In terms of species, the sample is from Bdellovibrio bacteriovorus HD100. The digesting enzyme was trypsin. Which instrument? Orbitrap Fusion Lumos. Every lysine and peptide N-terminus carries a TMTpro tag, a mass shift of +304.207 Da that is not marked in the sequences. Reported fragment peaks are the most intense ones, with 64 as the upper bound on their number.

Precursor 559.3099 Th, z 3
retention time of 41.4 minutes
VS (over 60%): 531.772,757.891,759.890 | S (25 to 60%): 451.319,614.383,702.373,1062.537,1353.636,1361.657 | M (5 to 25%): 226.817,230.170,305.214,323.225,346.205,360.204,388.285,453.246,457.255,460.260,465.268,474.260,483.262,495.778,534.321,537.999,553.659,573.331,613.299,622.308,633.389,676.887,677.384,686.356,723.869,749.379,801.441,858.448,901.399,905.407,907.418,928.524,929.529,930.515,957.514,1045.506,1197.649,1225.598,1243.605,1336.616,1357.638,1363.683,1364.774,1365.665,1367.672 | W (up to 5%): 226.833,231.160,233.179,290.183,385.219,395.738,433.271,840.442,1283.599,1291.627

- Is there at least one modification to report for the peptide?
  No reportable modification.

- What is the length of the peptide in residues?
  Peptide length = 8 residues.

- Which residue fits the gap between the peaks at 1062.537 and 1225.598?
  The distance between the peaks is 163.061, which fits the residue mass of tyrosine (Y), 163.063.

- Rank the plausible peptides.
  REEVEDYK
Confidence in the match: 0.99

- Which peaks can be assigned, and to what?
  * 451.319 = y1
* 614.383 = y2
* 858.448 = y4
* 957.514 = y5
* 231.160 = b1^2
* 360.204 = b3^2
* 474.260 = b5^2
* 1062.537 = b6
* 531.772 = b6^2
* 1225.598 = b7
* 613.299 = b7^2
* 840.442 = y4-H2O
* 573.331 = b2-NH3
* 702.373 = b3-NH3
* 801.441 = b4-NH3
* 1045.506 = b6-NH3
* 305.214 = intact tag

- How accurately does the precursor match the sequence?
  Using the theoretical m/z of 559.3097, one obtains an error of +0.3 ppm.

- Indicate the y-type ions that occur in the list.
  y1, y2, y4 and y5.